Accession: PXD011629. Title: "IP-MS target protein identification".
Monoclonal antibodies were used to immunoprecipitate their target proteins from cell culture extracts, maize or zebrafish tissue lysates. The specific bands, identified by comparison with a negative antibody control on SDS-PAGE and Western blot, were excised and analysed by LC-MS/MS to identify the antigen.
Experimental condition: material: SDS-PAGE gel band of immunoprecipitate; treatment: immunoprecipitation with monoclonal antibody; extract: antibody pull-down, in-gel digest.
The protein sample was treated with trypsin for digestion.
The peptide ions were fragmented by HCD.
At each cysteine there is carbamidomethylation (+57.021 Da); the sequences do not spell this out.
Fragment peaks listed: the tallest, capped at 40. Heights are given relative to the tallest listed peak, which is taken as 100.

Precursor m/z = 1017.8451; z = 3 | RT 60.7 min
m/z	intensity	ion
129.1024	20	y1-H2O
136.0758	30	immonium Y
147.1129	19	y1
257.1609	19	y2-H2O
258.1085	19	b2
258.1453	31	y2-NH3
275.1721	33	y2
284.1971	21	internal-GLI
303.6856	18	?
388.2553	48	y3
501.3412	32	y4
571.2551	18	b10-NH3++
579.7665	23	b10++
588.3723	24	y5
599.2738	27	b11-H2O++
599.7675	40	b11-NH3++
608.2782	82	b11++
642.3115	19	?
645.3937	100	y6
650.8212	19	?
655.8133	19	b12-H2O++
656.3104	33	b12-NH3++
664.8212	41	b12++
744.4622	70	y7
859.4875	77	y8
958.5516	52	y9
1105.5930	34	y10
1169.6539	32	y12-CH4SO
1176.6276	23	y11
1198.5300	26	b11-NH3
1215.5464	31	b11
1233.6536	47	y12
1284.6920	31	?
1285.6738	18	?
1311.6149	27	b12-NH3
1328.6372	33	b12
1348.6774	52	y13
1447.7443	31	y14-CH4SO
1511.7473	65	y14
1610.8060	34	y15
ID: QESKDVEENVGLIVYN[Deamidated]GAM[Oxidation]VDVGSLLQK, very strong, 99%
Mods: deamidation on N16 and oxidation on M19
Formula: C131H215N33O48S
Theoretical neutral mass: 3050.5118 Da
Precursor error: +0.5 ppm
Backbone bonds with an ion: 19 of 27
Order not shown by the fragments: Q1-E2, S3-V10